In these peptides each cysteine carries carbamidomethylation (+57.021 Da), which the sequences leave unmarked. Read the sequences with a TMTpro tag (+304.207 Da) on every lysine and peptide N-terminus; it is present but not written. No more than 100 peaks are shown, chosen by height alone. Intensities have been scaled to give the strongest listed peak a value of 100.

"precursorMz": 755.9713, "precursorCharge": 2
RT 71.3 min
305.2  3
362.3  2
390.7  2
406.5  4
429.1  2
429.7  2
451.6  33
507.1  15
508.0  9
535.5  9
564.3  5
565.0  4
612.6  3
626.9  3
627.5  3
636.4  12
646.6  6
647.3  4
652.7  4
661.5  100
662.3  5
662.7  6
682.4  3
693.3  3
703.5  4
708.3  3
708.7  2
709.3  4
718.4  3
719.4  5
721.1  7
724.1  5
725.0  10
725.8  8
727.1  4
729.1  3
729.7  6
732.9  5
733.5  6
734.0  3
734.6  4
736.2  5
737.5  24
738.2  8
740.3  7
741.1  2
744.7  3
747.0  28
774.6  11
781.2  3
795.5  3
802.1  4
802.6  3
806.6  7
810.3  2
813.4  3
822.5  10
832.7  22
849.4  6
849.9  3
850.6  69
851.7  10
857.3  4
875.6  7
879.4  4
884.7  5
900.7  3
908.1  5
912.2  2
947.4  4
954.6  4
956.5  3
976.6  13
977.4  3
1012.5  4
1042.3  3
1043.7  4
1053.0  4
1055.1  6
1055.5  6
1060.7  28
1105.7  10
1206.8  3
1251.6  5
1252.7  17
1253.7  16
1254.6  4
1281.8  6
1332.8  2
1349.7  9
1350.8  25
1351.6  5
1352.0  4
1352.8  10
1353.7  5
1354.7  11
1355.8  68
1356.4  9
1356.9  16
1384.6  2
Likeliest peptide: TETTLPIK
Match confidence: high
Modified residues: only the fixed ones | Elemental formula: C56[13C]14H121N11[15N]4O20 | Theoretical neutral mass: 1509.9263 Da | Mass error: +1.1 ppm | Bond coverage: 6 of 7 | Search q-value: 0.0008 | Source protein: Microtubule-associated protein 4 (Map4, P27546) | Organism: Mus musculus | Precursor neutral mass: 1509.928 Da
Peak annotations:
451.6 → y1
535.5 → b2
636.4 → b3
661.5 → y3
719.4 → b4-H2O
737.5 → b4
747.0 → p-H2O^2
774.6 → y4
822.5 → a5
832.7 → b5-H2O
850.6 → b5
851.7 → b5 iso1
875.6 → y5
976.6 → y6
1060.7 → b7
1105.7 → y7

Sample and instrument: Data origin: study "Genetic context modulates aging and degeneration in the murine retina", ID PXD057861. The sample under study is from Mus musculus. Sample conditions: material: retina; mixed conditions: nine mouse strains at 4, 12 and 18 months, both sexes, plus pooled carrier channel. For digestion, trypsin was used. Spectra were acquired by CID fragmentation; the instrument was Orbitrap Eclipse. Fragment tolerance: 0.5 m/z.